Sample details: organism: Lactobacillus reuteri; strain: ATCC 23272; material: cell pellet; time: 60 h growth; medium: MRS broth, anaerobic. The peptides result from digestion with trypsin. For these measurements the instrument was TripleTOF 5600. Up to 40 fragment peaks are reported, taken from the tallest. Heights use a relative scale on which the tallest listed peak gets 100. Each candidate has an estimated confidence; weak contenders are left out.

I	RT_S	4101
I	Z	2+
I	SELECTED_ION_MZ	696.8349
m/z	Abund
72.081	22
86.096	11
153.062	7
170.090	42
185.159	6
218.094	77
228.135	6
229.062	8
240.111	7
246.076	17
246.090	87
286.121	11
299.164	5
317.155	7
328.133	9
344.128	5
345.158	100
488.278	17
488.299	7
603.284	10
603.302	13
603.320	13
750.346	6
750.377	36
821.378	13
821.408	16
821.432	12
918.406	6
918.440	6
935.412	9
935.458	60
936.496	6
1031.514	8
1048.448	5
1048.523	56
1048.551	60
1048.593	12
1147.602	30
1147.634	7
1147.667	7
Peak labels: y4 (488.278), y5 (603.302), y6 (750.377), y7 (821.408), y8 (935.458), y9 (1048.551), y10 (1147.602), b2 (246.090), b3 (345.158), y8-NH3 (918.440), y9-NH3 (1031.514), b2-NH3 (229.062), b3-NH3 (328.133), a2 (218.094), a3 (317.155), internal LN (228.135), imm V (72.081), imm L/I (86.096)
Putative peptide: NMVLNAFDNNLK
Certainty: 99%
PTMs: none | Calculated mass: 1391.6867 Da | Precursor error: -22.6 ppm | Bond coverage: 7 of 11 | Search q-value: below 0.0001 | Source protein: (R)-2-hydroxyisocaproate dehydrogenase (Lreu_1692, A5VM57) | Taxon: Limosilactobacillus reuteri | Observed mass: 1391.655 Da | Order not shown by the fragments: N1-M2, N9-K12